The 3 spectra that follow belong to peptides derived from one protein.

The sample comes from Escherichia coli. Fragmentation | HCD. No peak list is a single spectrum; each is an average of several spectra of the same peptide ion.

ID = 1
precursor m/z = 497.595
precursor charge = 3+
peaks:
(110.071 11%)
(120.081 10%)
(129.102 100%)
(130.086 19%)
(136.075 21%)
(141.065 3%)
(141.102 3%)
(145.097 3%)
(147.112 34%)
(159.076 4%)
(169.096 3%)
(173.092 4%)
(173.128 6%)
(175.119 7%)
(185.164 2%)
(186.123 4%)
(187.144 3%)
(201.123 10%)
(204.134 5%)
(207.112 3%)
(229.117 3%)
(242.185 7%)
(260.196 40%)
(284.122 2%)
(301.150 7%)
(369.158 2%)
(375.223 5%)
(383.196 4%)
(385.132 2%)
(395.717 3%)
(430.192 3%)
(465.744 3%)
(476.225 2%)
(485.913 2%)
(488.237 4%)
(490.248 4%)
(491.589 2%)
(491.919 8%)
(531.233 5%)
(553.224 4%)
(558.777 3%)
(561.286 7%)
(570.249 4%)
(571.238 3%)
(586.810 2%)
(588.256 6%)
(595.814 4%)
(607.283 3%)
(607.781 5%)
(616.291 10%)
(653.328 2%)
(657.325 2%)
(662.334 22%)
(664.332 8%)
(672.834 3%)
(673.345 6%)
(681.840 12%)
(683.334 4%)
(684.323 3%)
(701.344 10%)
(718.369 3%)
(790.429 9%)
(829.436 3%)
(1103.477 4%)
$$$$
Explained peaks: 147.112 (y1 +K), 260.196 (y2 +L), 375.223 (y3 +D), 490.248 (y4 +D), 561.286 (y5 +A), 662.334 (y6 +T), 790.429 (y7 +K), 395.717 (y7++), 595.814 (y11++), 653.328 (y12++ +N[Deamidated]), 681.840 (y13++ +G), 186.123 (b2 +KG), 301.150 (b3 +N[Deamidated]), 430.192 (b4 +E), 588.256 (b6 +GT), 701.344 (b7 +I), 829.436 (b8 +K), 465.744 (b9++ +T), 558.777 (b11++ +AD), 616.291 (b12++ +D), 672.834 (b13++ +L), 129.102 (y1-H2O), 130.086 (y1-NH3), 242.185 (y2-H2O), 586.810 (y11-H2O++), 169.096 (b2-NH3), 284.122 (b3-NH3), 570.249 (b6-H2O), 571.238 (b6-NH3), 683.334 (b7-H2O), 684.323 (b7-NH3), 607.283 (b12-H2O++), 607.781 (b12-NH3++), 673.345 (a7), 491.589 (precursor-H2O+++), 491.919 (precursor-NH3+++), 141.065 (int(GT-H2O)), 145.097 (int(TA-CO)), 159.076 (int(GT)), 173.092 (int(TA)), 201.123 (int(DL-CO)), 229.117 (int(DL))
What it could be:
1) KGN[Deamidated]EGTIKTADDLK: firm

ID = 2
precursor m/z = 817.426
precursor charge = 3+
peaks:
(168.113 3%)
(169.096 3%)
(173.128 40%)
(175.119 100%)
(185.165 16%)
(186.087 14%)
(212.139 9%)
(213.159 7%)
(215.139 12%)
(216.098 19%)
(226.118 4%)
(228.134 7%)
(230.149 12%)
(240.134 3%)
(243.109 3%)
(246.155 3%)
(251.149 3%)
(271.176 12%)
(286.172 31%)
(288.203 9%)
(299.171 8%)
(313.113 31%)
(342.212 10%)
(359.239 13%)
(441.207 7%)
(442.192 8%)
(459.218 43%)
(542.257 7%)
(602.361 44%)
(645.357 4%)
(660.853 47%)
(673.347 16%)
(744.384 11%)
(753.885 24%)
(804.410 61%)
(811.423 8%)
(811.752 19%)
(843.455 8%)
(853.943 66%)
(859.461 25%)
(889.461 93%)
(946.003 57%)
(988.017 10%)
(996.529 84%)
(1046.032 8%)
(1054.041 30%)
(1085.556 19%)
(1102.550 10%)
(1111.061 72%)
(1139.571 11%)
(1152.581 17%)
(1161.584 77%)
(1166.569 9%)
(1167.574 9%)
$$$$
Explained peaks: 175.119 (y1 +R), 288.203 (y2 +L), 359.239 (y3 +A), 602.361 (y6 +SGV), 859.461 (y8 +QE), 660.853 (y12++), 753.885 (y14++ +GE), 804.410 (y15++ +T), 853.943 (y16++ +V), 889.461 (y17++ +A), 946.003 (y18++ +L), 996.529 (y19++ +T), 1054.041 (y20++ +D), 1111.061 (y21++ +N), 1161.584 (y22++ +T), 230.149 (b2 +KT), 459.218 (b4 +ND), 673.347 (b6 +TL), 744.384 (b7 +A), 843.455 (b8 +V), 271.176 (y2-NH3), 342.212 (y3-NH3), 1102.550 (y21-NH3++), 1152.581 (y22-H2O++), 212.139 (b2-H2O), 441.207 (b4-H2O), 442.192 (b4-NH3), 542.257 (b5-H2O), 645.357 (a6), 811.423 (precursor-H2O+++), 811.752 (precursor-NH3+++), 215.139 (int(TL)), 216.098 (int(TN)), 228.134 (int(GVA)), 286.172 (int(TLA))
What it could be:
1) KTNDTLAVTGEAFSRQESGVALR: firm

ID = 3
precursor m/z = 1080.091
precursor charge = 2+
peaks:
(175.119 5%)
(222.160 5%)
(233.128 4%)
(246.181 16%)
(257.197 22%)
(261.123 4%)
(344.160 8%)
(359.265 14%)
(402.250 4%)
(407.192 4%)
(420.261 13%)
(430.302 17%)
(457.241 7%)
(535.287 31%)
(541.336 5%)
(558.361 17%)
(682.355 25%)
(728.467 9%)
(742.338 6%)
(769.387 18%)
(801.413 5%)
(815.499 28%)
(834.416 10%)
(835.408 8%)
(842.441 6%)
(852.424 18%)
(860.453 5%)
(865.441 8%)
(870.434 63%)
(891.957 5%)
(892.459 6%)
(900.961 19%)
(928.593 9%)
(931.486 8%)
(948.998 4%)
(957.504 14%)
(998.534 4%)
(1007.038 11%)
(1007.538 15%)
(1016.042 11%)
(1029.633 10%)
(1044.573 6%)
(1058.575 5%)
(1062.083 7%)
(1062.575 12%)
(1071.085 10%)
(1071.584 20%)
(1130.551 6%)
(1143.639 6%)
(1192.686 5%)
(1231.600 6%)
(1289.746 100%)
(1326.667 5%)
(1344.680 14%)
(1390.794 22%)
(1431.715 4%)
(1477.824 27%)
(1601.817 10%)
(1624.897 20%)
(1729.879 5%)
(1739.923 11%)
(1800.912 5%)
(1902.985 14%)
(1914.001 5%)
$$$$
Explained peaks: 246.181 (y2 +VK), 359.265 (y3 +L), 430.302 (y4 +A), 558.361 (y5 +Q), 728.467 (y7 +GI), 815.499 (y8 +S), 1029.633 (y10 +TI), 1192.686 (y11 +Y), 1289.746 (y12 +P), 1390.794 (y13 +T), 1477.824 (y14 +S), 1624.897 (y15 +F), 1739.923 (y16 +D), 1902.985 (y17 +Y), 1016.042 (y18++ +K), 257.197 (b2 +KK), 420.261 (b3 +Y), 535.287 (b4 +D), 682.355 (b5 +F), 769.387 (b6 +S), 870.434 (b7 +T), 1130.551 (b9 +PY), 1231.600 (b10 +T), 1344.680 (b11 +I), 1431.715 (b12 +S), 1601.817 (b14 +GI), 801.413 (b14++), 1729.879 (b15 +Q), 865.441 (b15++), 1800.912 (b16 +A), 900.961 (b16++), 1914.001 (b17 +L), 957.504 (b17++), 1007.038 (b18++ +V), 541.336 (y5-NH3), 1007.538 (y18-NH3++), 402.250 (b3-H2O), 852.424 (b7-H2O), 1326.667 (b11-H2O), 891.957 (b16-H2O++), 948.998 (b17-NH3++), 842.441 (a7), 1071.085 (precursor-H2O++), 1071.584 (precursor-NH3++), 233.128 (int(PY-CO)), 261.123 (int(PY)), 407.192 (int(KYD)), 892.459 (b16-H2O++ isotope)
What it could be:
1) KKYDFSTPYTISGIQALVK: firm

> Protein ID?
L-cystine-binding protein TcyJ (tcyJ, P0AEM9).

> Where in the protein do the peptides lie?
KKYDFSTPYTISGIQALVK (116-134), KGNEGTIKTADDLK (135-148), KTNDTLAVTGEAFSRQESGVALR (207-229).

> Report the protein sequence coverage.
In residues: 56 of 266, or 21%.